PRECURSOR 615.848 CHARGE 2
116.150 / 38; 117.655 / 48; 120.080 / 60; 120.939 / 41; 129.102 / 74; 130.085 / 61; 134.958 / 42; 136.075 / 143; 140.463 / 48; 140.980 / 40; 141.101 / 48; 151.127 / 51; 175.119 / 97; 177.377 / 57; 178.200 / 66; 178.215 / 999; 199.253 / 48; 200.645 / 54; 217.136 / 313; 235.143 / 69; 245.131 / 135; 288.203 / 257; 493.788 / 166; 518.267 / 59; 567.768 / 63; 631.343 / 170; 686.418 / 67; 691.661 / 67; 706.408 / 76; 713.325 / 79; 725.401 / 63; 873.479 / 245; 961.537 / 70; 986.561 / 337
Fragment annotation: y1 at 175.12 | a2 at 217.14 | b2 at 245.13 | y2 at 288.20 | y7^2 at 493.79 | y5 at 631.34 | y6 at 873.48 | y7 at 986.56
Ranked matches:
1. MILK[GG]IDDIR | 99%
Modified residues: a diglycine remnant of ubiquitin on K4 | Calculated monoisotopic mass: 1229.6802 Da | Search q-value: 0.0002 | Source protein: T-complex protein 1 subunit epsilon (CCT5, P48643) | Protein positions: 526-534 | Organism: Homo sapiens | Observed mass: 1229.681 Da

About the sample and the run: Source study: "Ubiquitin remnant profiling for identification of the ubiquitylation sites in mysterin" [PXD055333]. Material from Homo sapiens was analysed. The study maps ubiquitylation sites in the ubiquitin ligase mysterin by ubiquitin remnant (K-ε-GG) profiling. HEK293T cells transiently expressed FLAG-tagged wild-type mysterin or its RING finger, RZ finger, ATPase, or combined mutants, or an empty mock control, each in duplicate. Sample details: strain: HEK293T; material: cells; genotype: mysterin ATPase mutant (K2426A/K2775A) overexpression; extract: K-ε-GG ubiquitin remnant peptide enrichment. Enzyme used for proteolysis: trypsin. Instrument: Orbitrap Fusion Lumos; fragmentation: HCD.